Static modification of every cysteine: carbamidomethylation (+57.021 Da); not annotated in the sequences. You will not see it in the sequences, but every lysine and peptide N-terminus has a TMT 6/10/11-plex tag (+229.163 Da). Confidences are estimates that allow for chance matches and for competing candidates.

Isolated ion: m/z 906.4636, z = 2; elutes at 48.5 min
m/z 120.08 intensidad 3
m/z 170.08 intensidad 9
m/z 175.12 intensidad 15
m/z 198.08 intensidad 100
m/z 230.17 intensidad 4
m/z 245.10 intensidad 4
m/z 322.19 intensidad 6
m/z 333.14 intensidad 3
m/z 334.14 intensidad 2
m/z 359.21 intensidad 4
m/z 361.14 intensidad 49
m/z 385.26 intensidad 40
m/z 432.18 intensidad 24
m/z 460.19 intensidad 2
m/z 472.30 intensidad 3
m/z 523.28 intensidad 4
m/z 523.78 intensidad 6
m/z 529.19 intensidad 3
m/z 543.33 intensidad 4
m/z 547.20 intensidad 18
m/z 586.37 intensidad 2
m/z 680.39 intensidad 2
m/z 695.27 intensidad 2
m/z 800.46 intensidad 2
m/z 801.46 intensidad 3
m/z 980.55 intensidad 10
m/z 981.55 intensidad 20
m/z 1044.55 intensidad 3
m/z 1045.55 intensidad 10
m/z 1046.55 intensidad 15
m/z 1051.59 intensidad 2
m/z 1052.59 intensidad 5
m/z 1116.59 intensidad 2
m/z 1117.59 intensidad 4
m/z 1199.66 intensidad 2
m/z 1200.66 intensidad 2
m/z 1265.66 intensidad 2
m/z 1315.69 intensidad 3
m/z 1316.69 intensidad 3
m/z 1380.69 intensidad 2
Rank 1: ELAHFLEEYEFR, 90%
Calculated mass: 1810.9093 Da
Explained intensity: 10%
Backbone bonds with an ion: 6 of 11
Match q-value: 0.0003
Fragment assignments: 175.12 [y1]; 322.19 [y2]; 359.21 [b1]; 472.30 [b2]; 543.33 [b3]; 680.39 [b4]; 120.08 [imm F]; 230.17 [tag ion]

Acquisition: Organism: Oceanidesulfovibrio marinus. Recorded for this sample: run type: fraction series; strain: CS1; material: cells. Proteins were proteolysed with trypsin. Mass spectrometer: Q Exactive Plus. Fragmentation method: HCD.